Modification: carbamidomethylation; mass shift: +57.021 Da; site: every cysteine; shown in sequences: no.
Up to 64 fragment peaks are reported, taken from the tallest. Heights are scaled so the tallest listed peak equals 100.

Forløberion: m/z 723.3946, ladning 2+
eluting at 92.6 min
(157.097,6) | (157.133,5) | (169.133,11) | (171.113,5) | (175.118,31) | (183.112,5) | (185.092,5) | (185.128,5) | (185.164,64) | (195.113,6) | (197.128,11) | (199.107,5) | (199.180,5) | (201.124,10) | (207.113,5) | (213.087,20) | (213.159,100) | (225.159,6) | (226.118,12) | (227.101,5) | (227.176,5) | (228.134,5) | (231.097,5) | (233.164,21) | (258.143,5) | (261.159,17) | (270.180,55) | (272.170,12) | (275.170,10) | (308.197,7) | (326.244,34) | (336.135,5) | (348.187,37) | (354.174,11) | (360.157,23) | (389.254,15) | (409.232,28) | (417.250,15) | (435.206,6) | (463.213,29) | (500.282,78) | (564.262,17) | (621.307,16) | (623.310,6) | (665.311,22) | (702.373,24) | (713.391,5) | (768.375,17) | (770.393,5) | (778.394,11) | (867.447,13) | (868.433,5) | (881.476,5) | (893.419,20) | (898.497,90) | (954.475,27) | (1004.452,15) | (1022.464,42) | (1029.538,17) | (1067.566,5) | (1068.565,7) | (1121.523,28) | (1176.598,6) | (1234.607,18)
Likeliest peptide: GVIFMPVTTPQQK (confidence 99%)
Modified residues: none
Molecular formula: C66H108N16O18S
Calculated mass: 1444.7748 Da
Mass error: -0.1 ppm
Bonds covered: 7 of 12
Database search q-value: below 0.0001
Protein: L-threonine dehydratase (ilvA, Q5LWG1)
Location: 92-104
Species: Ruegeria pomeroyi
Measured neutral mass: 1444.775 Da
Matched peaks:
* 157.097 = b2
* 258.143 = y2-NH3
* 270.180 = b3
* 275.170 = y2
* 354.174 = internal PQQ
* 389.254 = a4
* 417.250 = b4
* 500.282 = y4
* 702.373 = y6
* 881.476 = y8-NH3
* 898.497 = y8
* 1029.538 = y9
* 1176.598 = y10

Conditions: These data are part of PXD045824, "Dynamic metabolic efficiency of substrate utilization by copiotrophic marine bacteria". The study covers Alteromonas macleodii and Ruegeria pomeroyi DSS-3. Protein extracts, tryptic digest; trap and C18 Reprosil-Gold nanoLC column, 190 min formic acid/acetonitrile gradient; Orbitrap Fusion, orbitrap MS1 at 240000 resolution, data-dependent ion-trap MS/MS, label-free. Conditions of this sample: strain: DSS-3; material: cells; medium: acetate. Protease used: trypsin. Source instrument: Orbitrap Fusion.